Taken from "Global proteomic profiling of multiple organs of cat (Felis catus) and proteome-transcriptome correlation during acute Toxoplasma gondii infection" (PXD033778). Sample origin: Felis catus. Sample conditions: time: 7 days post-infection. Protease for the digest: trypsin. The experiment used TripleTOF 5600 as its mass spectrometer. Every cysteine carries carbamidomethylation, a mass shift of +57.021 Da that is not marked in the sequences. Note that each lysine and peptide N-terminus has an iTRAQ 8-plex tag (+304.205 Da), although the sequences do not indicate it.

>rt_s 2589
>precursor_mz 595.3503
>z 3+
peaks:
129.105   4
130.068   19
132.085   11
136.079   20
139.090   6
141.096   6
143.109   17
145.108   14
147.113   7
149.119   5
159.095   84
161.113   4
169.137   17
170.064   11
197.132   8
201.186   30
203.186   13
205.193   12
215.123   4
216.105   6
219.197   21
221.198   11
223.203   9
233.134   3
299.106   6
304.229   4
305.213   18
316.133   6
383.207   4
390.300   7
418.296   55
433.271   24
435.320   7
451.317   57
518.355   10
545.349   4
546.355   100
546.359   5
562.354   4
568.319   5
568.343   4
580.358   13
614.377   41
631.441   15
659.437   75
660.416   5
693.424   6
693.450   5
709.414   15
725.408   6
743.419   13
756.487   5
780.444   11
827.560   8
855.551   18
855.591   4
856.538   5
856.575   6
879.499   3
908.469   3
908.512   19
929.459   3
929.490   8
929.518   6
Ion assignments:
| m/z | ion |
|---|---|
| 451.32 | y1 +K |
| 614.38 | y2 +Y |
| 743.42 | y3 +E |
| 929.49 | y4 +W |
| 418.30 | b1 +L |
| 546.36 | b2 +Q |
| 659.44 | b3 +L |
| 756.49 | b4 +P |
| 855.55 | b5 +V |
| 725.41 | y3-H2O |
| 390.30 | a1 |
| 518.36 | a2 |
| 631.44 | a3 |
| 827.56 | a5 |
| 383.21 | int(PVW) |
| 136.08 | Y immonium |
| 305.21 | whole tag |
Peptide matches:
1. LQLPVWEYK [0.99]
Modifications: only the fixed ones
Elemental formula: C72[13C]14H134N18[15N]2O20
Mass error: -11.4 ppm
Matched intensity: 48%
Cleavages seen: 8 of 8
From protein: RNA helicase (DHX15, A0ABI7YXM1)
Position in protein: 227-235
Organism: Felis catus
Order not shown by the fragments: none